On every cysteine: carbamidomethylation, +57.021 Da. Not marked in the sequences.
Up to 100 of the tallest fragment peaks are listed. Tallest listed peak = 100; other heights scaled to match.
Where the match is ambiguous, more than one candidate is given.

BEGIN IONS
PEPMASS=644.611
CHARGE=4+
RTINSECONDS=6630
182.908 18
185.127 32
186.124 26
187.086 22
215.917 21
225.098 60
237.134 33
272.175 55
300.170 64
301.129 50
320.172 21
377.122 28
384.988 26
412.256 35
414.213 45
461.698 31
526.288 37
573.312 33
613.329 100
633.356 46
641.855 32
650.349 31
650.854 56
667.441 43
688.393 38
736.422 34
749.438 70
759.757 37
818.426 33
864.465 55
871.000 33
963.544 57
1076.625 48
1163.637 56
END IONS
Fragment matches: 185.127 -> y1; 225.098 -> internal HS; 237.134 -> internal VH; 272.175 -> a2; 300.170 -> b2; 301.129 -> internal WN; 412.256 -> y3; 414.213 -> b3; 526.288 -> y4; 573.312 -> b10-NH3²⁺; 613.329 -> y5; 641.855 -> y11-H2O²⁺; 650.349 -> b5; 650.854 -> y11²⁺; 688.393 -> y18³⁺; 749.438 -> y6; 759.757 -> b20³⁺; 818.426 -> b7-H2O; 864.465 -> y7; 963.544 -> y8; 1076.625 -> y9; 1163.637 -> y10
Peptide call: IWNVHSVLNVLHSLVDK(+8)SNINR(+10) - 0.99
Elemental formula: C102[13C]12H185N29[15N]6O32
Theoretical neutral mass: 2574.4150 Da
Intensity explained: 75%
Protein match: Eukaryotic translation initiation factor 3 subunit L (EIF3L, Q9Y262)
Residues: 221-242
Taxon: Homo sapiens
Measured neutral mass: 2574.415 Da

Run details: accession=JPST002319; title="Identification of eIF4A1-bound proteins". Species of origin: Homo sapiens. Conditions of this sample: strain: HEK293; material: cells; extract: streptavidin pulldown; silac mix: light naive cells vs heavy SBP-tagged eIF4A1-expressing cells. The peptides result from digestion with trypsin. The experiment used Q Exactive as its mass spectrometer.